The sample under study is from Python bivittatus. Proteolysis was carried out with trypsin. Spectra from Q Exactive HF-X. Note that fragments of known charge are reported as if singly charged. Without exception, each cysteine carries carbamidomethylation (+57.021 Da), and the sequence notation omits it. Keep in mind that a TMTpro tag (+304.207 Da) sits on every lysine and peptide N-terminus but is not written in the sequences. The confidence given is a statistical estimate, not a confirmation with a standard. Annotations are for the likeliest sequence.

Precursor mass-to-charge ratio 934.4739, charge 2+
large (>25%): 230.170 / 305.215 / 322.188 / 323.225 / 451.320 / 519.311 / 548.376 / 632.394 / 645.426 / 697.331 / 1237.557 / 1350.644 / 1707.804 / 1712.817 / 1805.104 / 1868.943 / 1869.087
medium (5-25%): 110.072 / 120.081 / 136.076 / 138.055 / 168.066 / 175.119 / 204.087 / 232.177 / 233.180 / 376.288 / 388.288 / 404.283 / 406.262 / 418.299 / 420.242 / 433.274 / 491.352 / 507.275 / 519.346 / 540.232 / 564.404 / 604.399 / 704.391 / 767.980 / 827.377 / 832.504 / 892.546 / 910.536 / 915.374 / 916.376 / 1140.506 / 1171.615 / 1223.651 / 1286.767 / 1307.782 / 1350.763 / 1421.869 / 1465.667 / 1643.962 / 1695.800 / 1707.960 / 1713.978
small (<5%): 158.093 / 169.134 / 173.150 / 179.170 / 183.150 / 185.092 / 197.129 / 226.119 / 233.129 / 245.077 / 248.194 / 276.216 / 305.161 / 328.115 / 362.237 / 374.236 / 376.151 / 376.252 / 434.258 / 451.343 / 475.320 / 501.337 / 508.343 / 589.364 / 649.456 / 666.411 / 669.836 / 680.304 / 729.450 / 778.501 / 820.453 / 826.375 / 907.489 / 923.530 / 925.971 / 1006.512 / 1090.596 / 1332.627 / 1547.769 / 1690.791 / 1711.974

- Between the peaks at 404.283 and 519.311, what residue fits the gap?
  The gap comes to 115.028. The residue that fits is aspartate (D), residue mass 115.027.

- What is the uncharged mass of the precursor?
  1866.933 Da. Working: subtract the proton mass 1.00728 from the m/z, then multiply by 2.

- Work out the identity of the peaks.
  175.119 (y1), 322.188 (y2), 697.331 (y5), 826.375 (y6), 404.283 (b1), 519.311 (b2), 632.394 (b3), 729.450 (b4), 1171.615 (b8), 158.093 (y1-NH3), 305.161 (y2-NH3), 680.304 (y5-NH3), 376.288 (a1), 604.399 (a3), 376.151 (int PYD), 540.232 (int PPSEE), 120.081 (F immonium), 136.076 (Y immonium), 305.215 (tag ion), 827.377 (y6 13C)

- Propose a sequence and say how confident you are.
  VDLPPSEEPYDFR
Estimated confidence: secure
Alternatives: none

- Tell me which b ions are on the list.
  b1, b2, b3, b4 and b8.

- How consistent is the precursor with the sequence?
  Expected m/z 934.4735; deviation +0.4 ppm.